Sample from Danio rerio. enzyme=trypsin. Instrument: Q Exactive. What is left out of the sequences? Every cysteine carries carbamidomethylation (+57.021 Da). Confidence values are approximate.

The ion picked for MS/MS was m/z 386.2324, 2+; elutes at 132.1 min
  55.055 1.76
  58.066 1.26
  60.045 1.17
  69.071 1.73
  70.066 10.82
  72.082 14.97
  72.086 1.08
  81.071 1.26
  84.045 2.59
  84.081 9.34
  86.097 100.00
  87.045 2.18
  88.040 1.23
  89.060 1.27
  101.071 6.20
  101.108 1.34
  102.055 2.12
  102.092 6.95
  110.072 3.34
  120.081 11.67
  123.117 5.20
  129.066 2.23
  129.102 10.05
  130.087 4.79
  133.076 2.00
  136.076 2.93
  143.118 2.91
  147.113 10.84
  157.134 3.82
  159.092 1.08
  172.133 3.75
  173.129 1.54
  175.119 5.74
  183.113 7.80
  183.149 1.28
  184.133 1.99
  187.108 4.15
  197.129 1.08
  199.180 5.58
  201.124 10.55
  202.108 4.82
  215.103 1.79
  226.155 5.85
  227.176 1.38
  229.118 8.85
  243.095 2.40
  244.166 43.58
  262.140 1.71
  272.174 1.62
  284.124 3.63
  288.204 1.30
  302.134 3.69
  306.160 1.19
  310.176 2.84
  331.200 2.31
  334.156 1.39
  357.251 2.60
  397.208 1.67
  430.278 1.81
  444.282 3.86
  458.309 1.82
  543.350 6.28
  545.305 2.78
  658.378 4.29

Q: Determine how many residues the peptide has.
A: It contains 7 residues.

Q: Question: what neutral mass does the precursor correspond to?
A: Using (m/z − 1.00728) × 2, the mass is 770.450 Da.

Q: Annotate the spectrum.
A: y1 +K = 147.113 | y2 +P = 244.166 | y3 +L = 357.251 | y4 +S = 444.282 | y5 +V = 543.350 | y6 +D = 658.378 | b2 +LD = 229.118 | y1-H2O = 129.102 | y1-NH3 = 130.087 | y2-H2O = 226.155 | b3-H2O = 310.176 | b4-H2O = 397.208 | a2 = 201.124 | int VS = 187.108 | int DV = 215.103 | int DVS-H2O = 284.124 | int DVS = 302.134 | immonium S = 60.045 | immonium P = 70.066 | immonium V = 72.082 | immonium K-NH3 = 84.081 | immonium L/I = 86.097 | immonium D = 88.040 | immonium K = 101.108

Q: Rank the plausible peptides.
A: LDVSLPK
Probability: 90%

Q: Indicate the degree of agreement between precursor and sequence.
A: m/z calculated: 386.2342. Resulting error: -4.6 ppm.

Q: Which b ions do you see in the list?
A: b2.

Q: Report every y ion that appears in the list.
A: y1, y2, y3, y4, y5 and y6.

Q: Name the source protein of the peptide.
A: Periaxin (prx, A0AB32T901), residues 755 to 761 (not unique: other genes encoding it, 1).